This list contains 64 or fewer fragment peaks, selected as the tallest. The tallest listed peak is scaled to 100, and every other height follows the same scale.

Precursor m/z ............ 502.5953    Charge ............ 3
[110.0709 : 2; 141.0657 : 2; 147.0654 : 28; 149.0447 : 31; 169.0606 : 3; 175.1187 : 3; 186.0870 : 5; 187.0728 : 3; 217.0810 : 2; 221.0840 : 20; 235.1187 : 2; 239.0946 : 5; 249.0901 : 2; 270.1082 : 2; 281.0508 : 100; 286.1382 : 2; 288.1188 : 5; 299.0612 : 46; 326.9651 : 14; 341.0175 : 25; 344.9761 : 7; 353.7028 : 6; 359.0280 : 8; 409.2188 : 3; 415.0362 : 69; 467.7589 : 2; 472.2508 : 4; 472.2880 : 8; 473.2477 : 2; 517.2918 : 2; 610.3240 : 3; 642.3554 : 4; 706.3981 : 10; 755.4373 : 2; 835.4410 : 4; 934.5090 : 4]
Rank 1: ANTDAVVEPHPSIR (90%)
Mods: none
Formula: C64H104N20O22
Matched intensity: 13%
Bonds covered: 8 of 13
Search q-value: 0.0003
Peak assignments:
[110.0709 : 2 <Imm-H>; 141.0657 : 2 <?>; 147.0654 : 28 <?>; 149.0447 : 31 <?>; 169.0606 : 3 <b2-NH3>; 175.1187 : 3 <y1>; 186.0870 : 5 <b2>; 187.0728 : 3 <?>; 217.0810 : 2 <?>; 221.0840 : 20 <?>; 235.1187 : 2 <?>; 239.0946 : 5 <?>; 249.0901 : 2 <?>; 270.1082 : 2 <b3-NH3>; 281.0508 : 100 <?>; 286.1382 : 2 <?>; 288.1188 : 5 <?>; 299.0612 : 46 <?>; 326.9651 : 14 <?>; 341.0175 : 25 <?>; 344.9761 : 7 <?>; 353.7028 : 6 <y6++>; 359.0280 : 8 <?>; 409.2188 : 3 <y7-H2O++>; 415.0362 : 69 <?>; 467.7589 : 2 <y8++>; 472.2508 : 4 <?>; 472.2880 : 8 <y4>; 473.2477 : 2 <?>; 517.2918 : 2 <y9++>; 610.3240 : 3 <y11++>; 642.3554 : 4 <?>; 706.3981 : 10 <y6>; 755.4373 : 2 <?>; 835.4410 : 4 <y7>; 934.5090 : 4 <y8>]

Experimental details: Recorded for this sample: material: biological traces on historical clothing; extract: SDS-PAGE single band, trypsin digest. The enzyme used for digestion was trypsin. The spectra were recorded on Orbitrap Astral.